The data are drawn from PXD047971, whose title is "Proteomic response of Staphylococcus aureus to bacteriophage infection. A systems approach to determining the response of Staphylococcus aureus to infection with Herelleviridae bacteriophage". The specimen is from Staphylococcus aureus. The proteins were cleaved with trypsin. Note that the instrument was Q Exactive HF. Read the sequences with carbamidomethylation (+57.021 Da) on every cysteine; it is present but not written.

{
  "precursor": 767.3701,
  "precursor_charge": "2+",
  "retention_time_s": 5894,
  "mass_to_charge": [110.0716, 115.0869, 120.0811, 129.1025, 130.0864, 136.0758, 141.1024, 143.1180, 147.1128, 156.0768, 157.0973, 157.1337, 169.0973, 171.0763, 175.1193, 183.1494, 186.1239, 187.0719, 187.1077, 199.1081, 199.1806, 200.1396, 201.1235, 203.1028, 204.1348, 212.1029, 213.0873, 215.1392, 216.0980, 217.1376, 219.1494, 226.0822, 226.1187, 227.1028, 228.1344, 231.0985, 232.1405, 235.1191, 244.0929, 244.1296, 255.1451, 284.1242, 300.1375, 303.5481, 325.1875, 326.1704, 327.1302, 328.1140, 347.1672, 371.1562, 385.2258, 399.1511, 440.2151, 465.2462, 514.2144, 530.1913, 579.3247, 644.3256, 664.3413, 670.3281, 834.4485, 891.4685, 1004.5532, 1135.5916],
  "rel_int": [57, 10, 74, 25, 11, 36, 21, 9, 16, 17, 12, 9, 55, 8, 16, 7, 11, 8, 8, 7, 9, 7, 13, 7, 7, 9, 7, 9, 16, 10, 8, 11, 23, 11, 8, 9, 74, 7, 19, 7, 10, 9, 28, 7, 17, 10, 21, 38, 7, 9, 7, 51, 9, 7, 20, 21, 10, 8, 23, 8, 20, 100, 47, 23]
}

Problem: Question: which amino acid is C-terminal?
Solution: R = arginine.

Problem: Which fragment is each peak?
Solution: 175.1193: y1, 232.1405: y2, 347.1672: y3, 664.3413: y6, 834.4485: y8, 891.4685: y9, 1004.5532: y10, 1135.5916: y11, 328.1140: b3, 399.1511: b4, 530.1913: b5, 371.1562: a4, 141.1024: internal-PA-CO, 169.0973: internal-PA, 213.0873: internal-DP, 228.1344: internal-IGG, 284.1242: internal-DPA, 300.1375: internal-PAM, 120.0811: Imm-F

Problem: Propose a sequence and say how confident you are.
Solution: DDPAMIGGIGFLN(deam)GR
Estimated probability: 0.98

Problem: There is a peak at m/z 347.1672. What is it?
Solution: Assignment for m/z 347.1672: y3, i.e. the last 3 residues (NGR), charge 1+.